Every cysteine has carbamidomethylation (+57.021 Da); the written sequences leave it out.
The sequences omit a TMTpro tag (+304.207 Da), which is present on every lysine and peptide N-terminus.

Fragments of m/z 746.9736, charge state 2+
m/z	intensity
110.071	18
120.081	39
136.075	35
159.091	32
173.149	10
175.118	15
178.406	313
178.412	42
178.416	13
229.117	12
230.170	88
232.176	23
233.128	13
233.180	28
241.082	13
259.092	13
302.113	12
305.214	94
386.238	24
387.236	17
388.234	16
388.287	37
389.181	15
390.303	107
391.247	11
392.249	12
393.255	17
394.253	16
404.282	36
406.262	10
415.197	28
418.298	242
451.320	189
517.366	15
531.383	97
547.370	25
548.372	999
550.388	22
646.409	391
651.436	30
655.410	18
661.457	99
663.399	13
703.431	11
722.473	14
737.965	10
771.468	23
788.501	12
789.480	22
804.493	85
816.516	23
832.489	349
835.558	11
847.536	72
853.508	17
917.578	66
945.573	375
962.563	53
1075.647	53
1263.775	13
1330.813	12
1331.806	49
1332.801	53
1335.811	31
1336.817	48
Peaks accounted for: y2 548.372; b3 646.409; b5 945.573; b4 832.489; b1 418.298; y1 451.320; a1 390.303; y3 661.457; b2 531.383; intact tag 305.214; a4 804.493; y4 847.536; a5 917.578; y6 1075.647; y5 962.563; imm. W 159.091; int(IDW) 415.197; int(DW) 302.113; int(ID) 229.117; p-H2O^2+ 737.965
Peptide call: IIDWIPK
Confidence in the match: 99%
Modified residues: only the fixed ones
Explained intensity: 72%
Bonds covered: 6 of 6
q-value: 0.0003
Neutral mass: 1491.933 Da
Order not fixed by the main ion series: none
Apparently also in the isolation window: VLNGTVEEEDPYQGTIVLATVK (4+), giving b2 517.366; y2 550.388; y3 651.436; y4 722.473; b5 789.480; y5 835.558

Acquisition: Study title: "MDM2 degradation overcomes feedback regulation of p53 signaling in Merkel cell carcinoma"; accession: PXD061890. The sample was prepared from Homo sapiens. Peptides were produced with trypsin as the protease. Mass spectrometer Orbitrap Fusion Lumos, fragmentation HCD.